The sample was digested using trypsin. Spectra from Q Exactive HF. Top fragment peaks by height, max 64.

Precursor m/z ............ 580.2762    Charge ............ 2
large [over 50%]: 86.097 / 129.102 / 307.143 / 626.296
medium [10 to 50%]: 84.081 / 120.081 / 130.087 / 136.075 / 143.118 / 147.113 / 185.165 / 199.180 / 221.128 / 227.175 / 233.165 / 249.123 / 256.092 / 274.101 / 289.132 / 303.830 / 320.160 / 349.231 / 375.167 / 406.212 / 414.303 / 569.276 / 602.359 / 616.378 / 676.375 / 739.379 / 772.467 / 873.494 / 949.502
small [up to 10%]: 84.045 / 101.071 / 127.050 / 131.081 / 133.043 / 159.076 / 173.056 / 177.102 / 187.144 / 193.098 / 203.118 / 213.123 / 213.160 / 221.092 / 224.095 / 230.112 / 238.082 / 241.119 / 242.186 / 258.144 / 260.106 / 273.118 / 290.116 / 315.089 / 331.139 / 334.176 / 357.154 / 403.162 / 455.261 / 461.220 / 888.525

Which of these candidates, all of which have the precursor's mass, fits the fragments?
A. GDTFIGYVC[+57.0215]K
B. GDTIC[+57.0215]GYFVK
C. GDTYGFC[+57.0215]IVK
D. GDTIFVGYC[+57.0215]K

Answer: A, GDTFIGYVC[+57.0215]K. Matched b and y ions stand at 8 for A, 3 for B, 3 for C and 5 for D.

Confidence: high
Ion assignments:
- y(2)+, 307.143
- imm. L/I, 86.097
- y(5)+, 626.296
- y(1)-H2O+, 129.102
- imm. F, 120.081
- y(6)+, 739.379
- int TF-CO, 221.128
- b(3)-H2O+, 256.092
- y(3)+, 406.212
- b(3)+, 274.101
- y(1)+, 147.113
- imm. K-NH3, 84.081
- imm. Y, 136.075
- y(1)-NH3+, 130.087
- y(2)-H2O+, 289.132
- y(4)+, 569.276
- int GYV, 320.160
- int TF, 249.123
- int GY, 221.092
- y(2)-NH3+, 290.116
- b(4)-H2O+, 403.162
- int IGY, 334.176
- int VC[+57.0215], 260.106
- int GY-CO, 193.098
- imm. C(cam), 133.043
- b(2)+, 173.056